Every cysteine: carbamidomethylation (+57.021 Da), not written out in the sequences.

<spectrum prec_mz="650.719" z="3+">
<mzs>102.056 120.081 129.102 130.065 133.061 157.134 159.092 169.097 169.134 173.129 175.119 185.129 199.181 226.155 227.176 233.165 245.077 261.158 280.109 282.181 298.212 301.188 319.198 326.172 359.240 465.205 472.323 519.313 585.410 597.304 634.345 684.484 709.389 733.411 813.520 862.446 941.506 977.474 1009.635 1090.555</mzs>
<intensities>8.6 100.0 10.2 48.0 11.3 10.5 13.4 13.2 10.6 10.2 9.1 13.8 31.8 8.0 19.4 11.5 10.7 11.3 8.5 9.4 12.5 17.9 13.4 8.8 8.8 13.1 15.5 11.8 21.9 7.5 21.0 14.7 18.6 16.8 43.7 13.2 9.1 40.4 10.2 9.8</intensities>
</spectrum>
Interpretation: DGFPKPIVSPVEVLLALR
Probability correct: 0.90
Calculated mass: 1949.1350 Da
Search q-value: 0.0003
Species: Trypanosoma brucei
Residues whose order the peaks leave open: D1-S9, P10-V11, A16-L17
Annotation: 175.119 is y1, 359.240 is y3, 472.323 is y4, 585.410 is y5, 684.484 is y6, 813.520 is y7, 1009.635 is y9, 941.506 is b9, 298.212 is internal LLA, 326.172 is internal PVE, 102.056 is imm. E, 120.081 is imm. F

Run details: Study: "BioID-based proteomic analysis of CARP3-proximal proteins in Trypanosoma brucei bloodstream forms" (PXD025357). Species of origin: Trypanosoma brucei. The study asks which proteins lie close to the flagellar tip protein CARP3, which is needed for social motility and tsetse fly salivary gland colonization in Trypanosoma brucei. Digestion was done with trypsin. Instrument used: Q Exactive. Note that fragments of known charge are reported as if singly charged.